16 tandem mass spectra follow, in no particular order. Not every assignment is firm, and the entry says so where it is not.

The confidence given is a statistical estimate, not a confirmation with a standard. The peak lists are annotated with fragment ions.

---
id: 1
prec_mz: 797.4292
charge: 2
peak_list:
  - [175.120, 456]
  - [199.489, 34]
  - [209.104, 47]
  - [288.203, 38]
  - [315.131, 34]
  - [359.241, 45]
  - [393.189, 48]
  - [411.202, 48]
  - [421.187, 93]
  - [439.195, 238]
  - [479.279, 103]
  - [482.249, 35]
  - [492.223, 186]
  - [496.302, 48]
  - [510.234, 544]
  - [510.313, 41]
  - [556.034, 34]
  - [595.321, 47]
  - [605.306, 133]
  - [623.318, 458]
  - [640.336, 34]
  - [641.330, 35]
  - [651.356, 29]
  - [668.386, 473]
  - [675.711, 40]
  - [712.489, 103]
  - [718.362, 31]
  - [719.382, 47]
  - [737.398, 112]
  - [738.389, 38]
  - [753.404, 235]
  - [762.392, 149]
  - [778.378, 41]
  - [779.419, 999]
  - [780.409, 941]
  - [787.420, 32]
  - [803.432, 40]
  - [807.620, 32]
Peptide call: not identified

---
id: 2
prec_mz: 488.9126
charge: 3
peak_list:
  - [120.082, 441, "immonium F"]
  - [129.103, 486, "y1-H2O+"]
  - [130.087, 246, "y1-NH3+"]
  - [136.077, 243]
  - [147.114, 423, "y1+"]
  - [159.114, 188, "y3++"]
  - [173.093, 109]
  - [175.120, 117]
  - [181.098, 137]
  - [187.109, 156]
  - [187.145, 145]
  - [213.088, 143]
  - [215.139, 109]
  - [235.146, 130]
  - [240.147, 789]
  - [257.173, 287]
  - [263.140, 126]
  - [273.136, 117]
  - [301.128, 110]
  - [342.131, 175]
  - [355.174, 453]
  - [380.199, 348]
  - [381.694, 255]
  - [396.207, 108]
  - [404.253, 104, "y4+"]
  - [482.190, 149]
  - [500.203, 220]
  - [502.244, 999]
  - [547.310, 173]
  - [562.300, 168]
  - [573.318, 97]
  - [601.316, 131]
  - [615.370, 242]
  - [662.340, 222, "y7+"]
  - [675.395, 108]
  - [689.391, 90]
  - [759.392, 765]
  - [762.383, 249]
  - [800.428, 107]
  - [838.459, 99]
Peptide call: [+42.0106]-M[+15.9949]AAFPNLNSGSGLK (confidence 0.40); alternatively none of these (confidence 0.60)

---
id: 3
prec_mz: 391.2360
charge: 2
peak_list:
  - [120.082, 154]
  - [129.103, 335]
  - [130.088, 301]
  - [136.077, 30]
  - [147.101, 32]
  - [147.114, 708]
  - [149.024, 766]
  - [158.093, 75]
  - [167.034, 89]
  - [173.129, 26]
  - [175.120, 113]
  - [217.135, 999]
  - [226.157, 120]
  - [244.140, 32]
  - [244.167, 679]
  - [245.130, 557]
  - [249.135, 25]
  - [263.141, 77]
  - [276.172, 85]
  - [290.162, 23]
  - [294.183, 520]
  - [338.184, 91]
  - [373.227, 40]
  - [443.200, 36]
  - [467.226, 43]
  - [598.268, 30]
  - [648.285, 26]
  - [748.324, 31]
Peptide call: unknown

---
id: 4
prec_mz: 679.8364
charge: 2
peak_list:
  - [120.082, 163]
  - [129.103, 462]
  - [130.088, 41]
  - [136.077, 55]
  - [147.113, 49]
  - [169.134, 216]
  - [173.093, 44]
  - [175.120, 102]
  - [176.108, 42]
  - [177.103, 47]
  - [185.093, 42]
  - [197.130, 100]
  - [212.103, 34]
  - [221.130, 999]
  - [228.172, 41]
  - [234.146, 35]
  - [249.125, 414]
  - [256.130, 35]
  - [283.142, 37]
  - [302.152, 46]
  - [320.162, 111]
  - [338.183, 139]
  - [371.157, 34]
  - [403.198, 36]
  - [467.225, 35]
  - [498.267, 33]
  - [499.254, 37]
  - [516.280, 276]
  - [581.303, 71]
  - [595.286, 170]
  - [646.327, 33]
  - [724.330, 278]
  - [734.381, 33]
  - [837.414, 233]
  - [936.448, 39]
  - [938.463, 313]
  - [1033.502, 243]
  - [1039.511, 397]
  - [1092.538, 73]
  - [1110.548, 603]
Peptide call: unidentified

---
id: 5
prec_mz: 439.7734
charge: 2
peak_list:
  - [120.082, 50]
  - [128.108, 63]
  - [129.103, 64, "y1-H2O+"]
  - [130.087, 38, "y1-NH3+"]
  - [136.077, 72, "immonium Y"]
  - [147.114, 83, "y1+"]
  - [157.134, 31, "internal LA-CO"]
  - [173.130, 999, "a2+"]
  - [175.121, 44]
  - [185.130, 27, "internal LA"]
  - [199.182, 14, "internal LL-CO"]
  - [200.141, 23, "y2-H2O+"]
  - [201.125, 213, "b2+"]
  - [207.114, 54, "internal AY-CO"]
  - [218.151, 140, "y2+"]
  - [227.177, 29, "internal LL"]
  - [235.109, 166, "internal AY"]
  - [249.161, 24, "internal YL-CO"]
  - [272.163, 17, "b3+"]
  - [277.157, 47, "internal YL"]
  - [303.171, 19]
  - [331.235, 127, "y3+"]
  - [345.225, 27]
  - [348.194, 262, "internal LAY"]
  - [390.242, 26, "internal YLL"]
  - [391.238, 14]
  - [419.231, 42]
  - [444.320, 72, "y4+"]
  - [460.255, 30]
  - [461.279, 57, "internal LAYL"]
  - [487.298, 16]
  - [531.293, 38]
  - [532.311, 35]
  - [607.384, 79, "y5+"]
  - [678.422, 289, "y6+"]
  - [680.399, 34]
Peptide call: SLAYLLAK (confidence 0.95)

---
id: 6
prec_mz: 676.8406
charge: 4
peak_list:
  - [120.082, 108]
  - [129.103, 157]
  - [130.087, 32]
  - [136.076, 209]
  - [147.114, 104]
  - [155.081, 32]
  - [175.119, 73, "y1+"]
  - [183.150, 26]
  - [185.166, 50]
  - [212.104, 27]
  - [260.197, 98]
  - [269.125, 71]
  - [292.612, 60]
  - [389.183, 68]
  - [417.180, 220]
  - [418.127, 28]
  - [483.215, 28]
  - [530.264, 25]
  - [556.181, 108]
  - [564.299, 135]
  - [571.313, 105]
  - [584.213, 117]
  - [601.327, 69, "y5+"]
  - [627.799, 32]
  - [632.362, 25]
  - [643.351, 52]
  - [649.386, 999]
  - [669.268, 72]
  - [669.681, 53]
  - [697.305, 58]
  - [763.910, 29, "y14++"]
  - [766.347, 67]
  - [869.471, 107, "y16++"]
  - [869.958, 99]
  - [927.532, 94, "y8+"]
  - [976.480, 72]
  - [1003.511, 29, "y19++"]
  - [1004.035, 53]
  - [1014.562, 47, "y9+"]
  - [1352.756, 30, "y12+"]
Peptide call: MTDTHIPGNPNSSPIQSPTKPESLR (confidence 0.90)

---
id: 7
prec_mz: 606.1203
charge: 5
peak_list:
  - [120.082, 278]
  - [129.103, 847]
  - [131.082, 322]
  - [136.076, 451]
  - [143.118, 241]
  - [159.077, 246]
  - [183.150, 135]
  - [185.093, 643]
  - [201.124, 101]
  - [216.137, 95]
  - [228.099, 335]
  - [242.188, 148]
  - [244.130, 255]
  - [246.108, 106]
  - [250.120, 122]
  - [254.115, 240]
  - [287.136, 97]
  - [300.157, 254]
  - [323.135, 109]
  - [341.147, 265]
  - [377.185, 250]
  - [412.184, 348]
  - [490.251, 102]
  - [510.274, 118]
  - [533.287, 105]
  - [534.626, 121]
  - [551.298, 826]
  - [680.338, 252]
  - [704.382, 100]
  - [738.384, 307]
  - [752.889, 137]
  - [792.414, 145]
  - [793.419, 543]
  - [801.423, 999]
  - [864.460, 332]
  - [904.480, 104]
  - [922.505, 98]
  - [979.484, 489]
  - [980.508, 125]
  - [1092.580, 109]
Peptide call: unassigned

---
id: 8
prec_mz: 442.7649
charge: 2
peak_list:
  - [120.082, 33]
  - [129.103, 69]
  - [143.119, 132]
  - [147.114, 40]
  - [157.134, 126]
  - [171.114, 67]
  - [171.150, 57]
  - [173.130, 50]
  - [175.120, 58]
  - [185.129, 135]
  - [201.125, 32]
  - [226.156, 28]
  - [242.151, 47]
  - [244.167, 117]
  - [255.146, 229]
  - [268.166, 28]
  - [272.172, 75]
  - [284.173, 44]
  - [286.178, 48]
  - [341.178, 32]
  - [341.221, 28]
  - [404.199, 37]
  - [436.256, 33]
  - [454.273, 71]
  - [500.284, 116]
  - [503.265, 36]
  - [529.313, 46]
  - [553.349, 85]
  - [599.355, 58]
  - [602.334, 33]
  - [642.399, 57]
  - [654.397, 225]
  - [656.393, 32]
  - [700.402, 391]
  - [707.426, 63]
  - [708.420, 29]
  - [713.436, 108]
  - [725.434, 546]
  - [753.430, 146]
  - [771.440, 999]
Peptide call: unassigned

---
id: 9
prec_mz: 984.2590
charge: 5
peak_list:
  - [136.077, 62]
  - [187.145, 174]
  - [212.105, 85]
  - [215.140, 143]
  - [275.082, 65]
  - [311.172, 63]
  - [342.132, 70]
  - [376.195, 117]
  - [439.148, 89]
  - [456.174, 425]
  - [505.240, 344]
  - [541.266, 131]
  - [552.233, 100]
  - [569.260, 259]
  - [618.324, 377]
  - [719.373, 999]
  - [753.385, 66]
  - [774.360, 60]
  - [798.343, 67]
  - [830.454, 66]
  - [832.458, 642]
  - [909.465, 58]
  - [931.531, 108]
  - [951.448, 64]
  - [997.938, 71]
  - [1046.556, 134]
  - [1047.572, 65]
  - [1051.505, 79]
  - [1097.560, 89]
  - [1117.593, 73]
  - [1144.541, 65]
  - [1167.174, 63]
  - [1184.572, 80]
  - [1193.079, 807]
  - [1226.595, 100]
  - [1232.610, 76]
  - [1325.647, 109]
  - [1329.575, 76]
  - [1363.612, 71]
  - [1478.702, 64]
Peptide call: not identified

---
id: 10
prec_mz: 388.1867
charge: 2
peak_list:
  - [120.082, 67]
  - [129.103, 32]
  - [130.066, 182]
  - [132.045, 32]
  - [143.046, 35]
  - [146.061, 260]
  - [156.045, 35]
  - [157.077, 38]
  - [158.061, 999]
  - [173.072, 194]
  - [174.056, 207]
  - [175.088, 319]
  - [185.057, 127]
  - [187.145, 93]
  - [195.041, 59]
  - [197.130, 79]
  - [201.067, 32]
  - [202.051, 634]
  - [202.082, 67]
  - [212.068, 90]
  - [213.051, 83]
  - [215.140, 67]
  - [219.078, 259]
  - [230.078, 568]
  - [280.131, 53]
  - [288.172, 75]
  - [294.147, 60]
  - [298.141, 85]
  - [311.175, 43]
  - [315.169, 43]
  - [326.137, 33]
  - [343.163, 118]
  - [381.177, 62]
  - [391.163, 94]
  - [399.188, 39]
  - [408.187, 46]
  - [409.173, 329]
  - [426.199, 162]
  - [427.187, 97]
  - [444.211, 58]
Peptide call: no confident match

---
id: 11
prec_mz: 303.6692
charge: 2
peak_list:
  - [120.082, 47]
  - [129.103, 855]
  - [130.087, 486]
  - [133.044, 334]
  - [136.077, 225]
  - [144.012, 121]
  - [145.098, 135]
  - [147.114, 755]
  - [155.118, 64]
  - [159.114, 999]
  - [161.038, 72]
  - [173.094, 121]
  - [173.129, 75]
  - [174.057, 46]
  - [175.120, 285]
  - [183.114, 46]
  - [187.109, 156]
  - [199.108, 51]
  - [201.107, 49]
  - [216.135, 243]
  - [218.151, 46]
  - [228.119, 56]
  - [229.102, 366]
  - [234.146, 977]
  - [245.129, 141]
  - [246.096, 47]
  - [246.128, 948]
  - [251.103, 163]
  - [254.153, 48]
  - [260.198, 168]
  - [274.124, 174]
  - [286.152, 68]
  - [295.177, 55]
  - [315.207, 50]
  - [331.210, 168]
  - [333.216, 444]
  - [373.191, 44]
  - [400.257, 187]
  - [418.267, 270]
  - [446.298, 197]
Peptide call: unidentified

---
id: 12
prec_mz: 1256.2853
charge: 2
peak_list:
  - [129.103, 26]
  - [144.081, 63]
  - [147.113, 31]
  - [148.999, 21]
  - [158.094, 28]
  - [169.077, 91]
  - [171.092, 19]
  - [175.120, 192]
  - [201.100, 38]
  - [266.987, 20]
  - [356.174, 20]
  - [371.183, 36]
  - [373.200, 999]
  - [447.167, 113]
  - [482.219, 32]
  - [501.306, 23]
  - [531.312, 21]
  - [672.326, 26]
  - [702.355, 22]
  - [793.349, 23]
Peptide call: unassigned

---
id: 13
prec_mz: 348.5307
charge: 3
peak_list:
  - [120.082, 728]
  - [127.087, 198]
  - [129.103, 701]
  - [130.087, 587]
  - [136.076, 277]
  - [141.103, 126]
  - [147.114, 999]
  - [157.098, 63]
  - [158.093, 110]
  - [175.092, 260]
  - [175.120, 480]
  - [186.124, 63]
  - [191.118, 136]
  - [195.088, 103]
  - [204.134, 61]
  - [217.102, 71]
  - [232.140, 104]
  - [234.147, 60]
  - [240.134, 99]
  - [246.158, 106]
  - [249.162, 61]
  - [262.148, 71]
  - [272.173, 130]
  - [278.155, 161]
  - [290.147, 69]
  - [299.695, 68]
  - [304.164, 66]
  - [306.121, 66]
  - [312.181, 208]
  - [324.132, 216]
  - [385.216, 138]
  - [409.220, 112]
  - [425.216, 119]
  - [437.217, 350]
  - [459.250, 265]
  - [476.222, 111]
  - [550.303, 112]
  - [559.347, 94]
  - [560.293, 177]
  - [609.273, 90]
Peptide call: no reliable match

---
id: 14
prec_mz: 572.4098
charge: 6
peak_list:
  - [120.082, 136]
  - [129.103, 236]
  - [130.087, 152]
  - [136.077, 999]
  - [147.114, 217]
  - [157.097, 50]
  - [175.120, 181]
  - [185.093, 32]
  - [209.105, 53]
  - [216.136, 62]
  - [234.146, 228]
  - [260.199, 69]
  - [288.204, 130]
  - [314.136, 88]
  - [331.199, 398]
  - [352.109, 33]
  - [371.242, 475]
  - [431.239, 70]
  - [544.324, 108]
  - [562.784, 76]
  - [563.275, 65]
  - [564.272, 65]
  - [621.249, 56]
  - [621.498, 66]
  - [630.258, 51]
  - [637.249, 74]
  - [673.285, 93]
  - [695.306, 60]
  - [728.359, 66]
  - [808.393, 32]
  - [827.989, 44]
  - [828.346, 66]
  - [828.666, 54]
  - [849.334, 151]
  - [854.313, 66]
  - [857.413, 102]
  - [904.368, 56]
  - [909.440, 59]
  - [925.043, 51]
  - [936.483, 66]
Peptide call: no reliable match

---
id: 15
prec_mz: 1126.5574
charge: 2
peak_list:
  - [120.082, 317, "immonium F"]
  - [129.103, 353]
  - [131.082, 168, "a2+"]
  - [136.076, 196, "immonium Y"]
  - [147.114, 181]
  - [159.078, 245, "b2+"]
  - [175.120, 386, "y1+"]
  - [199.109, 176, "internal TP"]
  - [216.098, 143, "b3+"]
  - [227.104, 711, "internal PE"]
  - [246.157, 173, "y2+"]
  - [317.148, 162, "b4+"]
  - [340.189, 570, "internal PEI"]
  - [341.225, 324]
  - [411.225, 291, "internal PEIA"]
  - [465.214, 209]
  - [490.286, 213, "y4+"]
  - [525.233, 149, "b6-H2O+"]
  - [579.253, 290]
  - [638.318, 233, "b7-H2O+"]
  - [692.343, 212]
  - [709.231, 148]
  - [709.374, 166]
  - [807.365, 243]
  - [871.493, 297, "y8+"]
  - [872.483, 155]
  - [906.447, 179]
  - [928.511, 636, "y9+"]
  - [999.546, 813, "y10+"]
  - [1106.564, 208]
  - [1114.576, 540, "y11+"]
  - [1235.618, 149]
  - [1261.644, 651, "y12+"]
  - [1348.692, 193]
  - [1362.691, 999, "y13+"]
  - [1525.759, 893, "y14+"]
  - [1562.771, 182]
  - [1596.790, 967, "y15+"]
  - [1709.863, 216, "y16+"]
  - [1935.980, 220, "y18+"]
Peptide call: SAGTPEIAYTFDAGPNAVMIAR (confidence 0.99)

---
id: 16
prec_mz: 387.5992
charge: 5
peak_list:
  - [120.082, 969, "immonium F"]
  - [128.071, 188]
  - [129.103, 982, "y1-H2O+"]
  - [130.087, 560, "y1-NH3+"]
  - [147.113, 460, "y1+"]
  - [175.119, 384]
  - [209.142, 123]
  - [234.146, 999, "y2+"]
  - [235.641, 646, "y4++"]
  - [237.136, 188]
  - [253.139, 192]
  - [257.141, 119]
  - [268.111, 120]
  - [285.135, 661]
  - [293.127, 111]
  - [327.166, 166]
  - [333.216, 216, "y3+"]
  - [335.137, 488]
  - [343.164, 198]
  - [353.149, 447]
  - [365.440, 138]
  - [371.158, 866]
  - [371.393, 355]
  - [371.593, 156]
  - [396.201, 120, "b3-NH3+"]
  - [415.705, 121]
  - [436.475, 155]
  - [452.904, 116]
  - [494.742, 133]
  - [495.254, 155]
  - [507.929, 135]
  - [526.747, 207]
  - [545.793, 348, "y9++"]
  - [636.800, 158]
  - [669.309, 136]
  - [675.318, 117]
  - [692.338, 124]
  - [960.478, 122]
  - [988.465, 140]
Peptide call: KFHHM[+15.9949]FTERPHHVSK (confidence 0.90)

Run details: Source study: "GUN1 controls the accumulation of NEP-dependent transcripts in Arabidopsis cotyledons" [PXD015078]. Organism: Arabidopsis thaliana. The proteins underwent trypsin digestion. The peptides were measured on Q Exactive.